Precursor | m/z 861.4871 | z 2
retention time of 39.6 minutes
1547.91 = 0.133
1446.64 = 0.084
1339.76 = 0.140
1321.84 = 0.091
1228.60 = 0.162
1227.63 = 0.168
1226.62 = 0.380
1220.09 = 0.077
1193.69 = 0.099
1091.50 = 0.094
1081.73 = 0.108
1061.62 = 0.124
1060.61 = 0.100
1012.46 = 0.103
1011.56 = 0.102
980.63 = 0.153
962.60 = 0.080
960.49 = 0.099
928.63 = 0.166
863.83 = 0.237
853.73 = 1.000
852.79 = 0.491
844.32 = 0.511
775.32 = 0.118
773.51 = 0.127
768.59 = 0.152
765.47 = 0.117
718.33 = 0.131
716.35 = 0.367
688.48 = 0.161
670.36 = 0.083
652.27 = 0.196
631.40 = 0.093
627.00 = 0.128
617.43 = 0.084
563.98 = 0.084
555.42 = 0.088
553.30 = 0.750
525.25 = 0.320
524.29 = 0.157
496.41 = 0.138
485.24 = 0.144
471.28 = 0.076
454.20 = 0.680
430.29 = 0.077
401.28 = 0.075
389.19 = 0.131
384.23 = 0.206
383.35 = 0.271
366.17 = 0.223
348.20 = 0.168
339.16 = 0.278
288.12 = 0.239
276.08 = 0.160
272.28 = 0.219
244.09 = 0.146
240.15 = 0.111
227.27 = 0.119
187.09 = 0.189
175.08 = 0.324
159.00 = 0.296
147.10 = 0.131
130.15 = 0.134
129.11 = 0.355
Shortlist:
#1 LLRLPGSGAVQAASPER, probability 90%
Elemental formula: C74H128N24O23 | Calculated monoisotopic mass: 1720.9584 Da | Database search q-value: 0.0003 | Source protein: Threonylcarbamoyl-AMP synthase (YRDC, Q86U90)
Fragment annotation:
ion	m/z
y_1+	175.08
b_2+	227.27
b_3-NH3+	366.17
b_3+	383.35
y_3+	401.28
y_4-NH3+	471.28
b_4+	496.41
y_14++	670.36
precursor-H2O++	852.79
y_9+	928.63
y_13+	1226.62
y_13+ 13C	1227.63
b_14+	1321.84
y_14+	1339.76
b_16+	1547.91

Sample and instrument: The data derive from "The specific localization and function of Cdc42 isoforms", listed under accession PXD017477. Material from Homo sapiens was analysed. Conditions of this sample: strain: HEK; material: cell lysate; extract: GFP-Trap immunoprecipitation, on-bead trypsin/LysC digest; time: 2 days after transfection. Peptides were produced with trypsin as the protease. The instrument was Orbitrap Fusion, and the fragmentation method was HCD. Expect fragment mass errors of up to 0.5 m/z.